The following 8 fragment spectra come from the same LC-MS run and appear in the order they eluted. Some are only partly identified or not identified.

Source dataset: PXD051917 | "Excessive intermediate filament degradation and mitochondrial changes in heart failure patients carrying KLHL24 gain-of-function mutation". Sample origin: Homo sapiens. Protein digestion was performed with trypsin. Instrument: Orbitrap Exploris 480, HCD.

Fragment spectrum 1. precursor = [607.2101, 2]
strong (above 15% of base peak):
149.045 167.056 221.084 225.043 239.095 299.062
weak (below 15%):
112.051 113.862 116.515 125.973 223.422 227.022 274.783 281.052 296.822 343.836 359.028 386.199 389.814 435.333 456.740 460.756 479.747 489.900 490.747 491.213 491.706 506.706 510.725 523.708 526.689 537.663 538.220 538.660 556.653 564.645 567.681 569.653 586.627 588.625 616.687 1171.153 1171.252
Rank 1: unknown

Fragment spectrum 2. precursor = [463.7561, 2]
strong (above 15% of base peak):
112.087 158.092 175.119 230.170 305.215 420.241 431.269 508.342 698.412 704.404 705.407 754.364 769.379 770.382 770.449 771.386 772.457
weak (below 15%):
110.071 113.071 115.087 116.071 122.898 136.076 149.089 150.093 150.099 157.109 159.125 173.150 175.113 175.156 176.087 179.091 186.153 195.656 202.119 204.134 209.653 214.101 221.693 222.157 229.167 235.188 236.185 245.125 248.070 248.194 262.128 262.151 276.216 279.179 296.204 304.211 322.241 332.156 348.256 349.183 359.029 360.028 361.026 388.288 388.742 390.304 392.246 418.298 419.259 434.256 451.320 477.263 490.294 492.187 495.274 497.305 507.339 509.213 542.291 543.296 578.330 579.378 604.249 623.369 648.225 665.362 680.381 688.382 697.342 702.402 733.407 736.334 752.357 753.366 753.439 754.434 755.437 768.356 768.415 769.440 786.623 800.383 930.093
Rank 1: none found

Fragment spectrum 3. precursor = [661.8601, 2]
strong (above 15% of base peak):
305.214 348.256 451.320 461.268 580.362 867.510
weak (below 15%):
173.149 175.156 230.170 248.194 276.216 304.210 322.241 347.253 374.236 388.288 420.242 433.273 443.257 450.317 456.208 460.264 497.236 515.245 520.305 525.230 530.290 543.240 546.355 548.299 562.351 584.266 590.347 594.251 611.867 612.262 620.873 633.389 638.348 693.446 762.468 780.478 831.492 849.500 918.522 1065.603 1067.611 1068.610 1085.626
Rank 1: [Acetyl]-ADNLSDTLK[TMTpro]
ID confidence: 60%
Assignments:
305.214  intact tag
451.320  y1
456.208  b4
515.245  a5
525.230  b5-18
543.240  b5
762.468  y4-18
780.478  y4
849.500  y5-18
867.510  y5

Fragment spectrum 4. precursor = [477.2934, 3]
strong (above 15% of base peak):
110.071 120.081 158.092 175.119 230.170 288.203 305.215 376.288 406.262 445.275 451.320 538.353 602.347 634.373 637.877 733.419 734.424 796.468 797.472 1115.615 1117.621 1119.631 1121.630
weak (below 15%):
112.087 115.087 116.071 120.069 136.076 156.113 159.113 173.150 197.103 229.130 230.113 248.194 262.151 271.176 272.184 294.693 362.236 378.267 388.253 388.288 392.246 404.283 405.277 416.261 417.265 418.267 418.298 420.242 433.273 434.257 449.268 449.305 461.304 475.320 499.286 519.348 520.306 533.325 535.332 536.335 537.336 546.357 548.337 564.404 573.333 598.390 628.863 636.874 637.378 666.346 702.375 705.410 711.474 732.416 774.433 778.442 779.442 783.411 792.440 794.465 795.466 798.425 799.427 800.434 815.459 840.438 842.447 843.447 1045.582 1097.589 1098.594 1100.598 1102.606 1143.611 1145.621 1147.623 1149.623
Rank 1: no reliable match

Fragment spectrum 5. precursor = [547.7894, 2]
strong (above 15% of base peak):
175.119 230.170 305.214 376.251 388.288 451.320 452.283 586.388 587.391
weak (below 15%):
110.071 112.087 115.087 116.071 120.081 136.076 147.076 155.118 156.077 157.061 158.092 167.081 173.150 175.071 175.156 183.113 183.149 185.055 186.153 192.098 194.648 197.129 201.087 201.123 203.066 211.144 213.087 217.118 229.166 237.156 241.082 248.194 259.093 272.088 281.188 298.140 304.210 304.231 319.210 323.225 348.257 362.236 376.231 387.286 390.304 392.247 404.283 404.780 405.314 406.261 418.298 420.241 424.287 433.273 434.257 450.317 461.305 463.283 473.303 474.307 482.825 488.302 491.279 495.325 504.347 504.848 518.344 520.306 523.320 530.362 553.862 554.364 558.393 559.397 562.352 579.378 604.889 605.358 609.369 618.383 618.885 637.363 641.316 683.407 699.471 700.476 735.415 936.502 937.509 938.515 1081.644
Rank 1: no reliable match

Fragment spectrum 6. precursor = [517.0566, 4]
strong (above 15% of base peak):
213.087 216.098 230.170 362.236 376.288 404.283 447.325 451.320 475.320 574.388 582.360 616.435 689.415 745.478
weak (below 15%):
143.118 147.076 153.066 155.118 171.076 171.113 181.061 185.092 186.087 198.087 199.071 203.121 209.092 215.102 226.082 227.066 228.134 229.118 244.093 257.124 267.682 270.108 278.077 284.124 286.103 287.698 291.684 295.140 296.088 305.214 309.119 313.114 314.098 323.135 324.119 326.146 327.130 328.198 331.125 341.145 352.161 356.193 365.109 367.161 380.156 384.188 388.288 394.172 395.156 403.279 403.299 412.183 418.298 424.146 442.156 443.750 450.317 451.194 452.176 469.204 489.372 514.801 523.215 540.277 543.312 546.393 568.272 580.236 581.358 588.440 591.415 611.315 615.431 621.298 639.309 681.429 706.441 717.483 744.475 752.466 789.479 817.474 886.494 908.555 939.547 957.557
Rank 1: unknown
Several fragments fit a peptide of similar m/z: [TMTpro]-VLVEPDAGAGVAVMK[TMTpro] (4+), giving y1 451.320, y2 582.360, b3 616.435, y3 681.429, b4 745.478, y4 752.466, y6 908.555, b6 957.557

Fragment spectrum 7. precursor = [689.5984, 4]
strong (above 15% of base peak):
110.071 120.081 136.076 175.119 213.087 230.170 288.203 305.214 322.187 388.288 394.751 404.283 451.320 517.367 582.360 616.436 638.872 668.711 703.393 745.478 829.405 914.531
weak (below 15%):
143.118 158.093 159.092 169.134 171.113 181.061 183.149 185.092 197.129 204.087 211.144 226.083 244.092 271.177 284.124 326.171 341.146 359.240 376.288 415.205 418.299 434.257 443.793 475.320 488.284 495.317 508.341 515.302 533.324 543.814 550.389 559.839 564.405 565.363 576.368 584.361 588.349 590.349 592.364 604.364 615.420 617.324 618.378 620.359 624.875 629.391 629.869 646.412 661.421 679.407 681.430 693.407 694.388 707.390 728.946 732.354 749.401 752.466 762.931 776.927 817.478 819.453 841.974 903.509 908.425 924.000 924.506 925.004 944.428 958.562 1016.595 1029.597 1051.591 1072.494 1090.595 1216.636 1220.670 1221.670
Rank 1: unidentified

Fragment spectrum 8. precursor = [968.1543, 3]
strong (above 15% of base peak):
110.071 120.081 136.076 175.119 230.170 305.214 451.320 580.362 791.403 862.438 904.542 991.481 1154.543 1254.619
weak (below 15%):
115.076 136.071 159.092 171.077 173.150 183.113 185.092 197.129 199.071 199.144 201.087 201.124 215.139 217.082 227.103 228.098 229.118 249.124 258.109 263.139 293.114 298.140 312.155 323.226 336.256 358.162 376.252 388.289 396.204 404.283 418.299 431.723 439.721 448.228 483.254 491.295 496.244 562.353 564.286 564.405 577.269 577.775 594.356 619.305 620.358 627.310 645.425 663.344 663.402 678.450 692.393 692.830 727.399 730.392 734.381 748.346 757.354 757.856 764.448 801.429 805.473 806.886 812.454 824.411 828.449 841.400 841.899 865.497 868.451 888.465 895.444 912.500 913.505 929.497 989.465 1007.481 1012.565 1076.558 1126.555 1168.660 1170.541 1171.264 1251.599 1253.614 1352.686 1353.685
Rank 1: unidentified